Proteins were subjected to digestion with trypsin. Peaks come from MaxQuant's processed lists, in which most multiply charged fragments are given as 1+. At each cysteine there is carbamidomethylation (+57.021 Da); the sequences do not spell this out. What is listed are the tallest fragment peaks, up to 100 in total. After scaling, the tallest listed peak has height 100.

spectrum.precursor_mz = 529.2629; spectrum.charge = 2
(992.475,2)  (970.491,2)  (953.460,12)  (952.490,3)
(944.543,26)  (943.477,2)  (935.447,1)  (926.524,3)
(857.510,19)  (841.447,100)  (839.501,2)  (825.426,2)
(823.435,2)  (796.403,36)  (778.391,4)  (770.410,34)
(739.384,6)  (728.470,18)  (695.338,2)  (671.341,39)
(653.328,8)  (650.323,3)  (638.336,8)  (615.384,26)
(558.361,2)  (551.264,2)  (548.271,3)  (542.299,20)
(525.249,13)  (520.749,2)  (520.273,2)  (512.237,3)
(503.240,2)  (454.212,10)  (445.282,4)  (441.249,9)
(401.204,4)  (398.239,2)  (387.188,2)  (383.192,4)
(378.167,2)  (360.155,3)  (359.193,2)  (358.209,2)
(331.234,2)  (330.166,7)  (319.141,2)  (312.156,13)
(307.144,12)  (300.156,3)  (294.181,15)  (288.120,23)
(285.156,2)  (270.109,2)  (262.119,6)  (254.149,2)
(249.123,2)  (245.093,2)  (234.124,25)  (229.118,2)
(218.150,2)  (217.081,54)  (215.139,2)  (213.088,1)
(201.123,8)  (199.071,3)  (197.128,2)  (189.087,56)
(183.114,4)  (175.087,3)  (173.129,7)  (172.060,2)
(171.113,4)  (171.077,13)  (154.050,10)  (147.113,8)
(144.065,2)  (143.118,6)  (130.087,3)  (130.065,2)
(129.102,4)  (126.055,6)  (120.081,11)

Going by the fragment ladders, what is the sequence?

The neutral mass calculated from the precursor m/z 529.2629 and charge 2+ is 1056.511 Da.

Take water plus a proton (19.018) as the start and read the y series from the C-terminus:
y1 147.113: +128.095 = K
y2 294.181: +147.068 = F
y3 441.249: +147.068 = F
y4 542.299: +101.050 = T
y5 671.341: +129.042 = E
y6 770.410: +99.069 = V
y7 841.447: +71.037 = A
y8 970.491: +129.044 = E
MH+ minus the last y ion: 87.03 = S

Starting from a proton (1.007), the b series reads from the N-terminus:
b2 217.081: +216.074 = tentatively D + T, or E + S, order unknown
b3 288.120: +71.039 = A
b4 387.188: +99.068 = V

We match the spectrum to SEAVETFFK, calculated mass 1056.513 Da.

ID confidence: 99%
Fragment annotation: 120.081: immonium F; 129.102: y1-H2O; 130.087: y1-NH3; 143.118: AV-CO internal; 147.113: y1; 171.113: AV internal; 189.087: a2; 199.071: b2-H2O; 201.123: VE-CO internal; 217.081: b2; 229.118: VE internal; 249.123: TF internal; 270.109: b3-H2O; 288.120: b3; 294.181: y2; 300.156: EAV internal; 312.156: VET-H2O internal; 330.166: VET internal; 359.193: a4; 360.155: ETF-H2O internal; 378.167: ETF internal; 387.188: b4; 401.204: AVET internal; 441.249: y3; 520.749: prec-NH3^2; 542.299: y4; 653.328: y5-H2O; 671.341: y5; 770.410: y6; 823.435: y7-H2O; 841.447: y7; 953.460: y8-NH3; 970.491: y8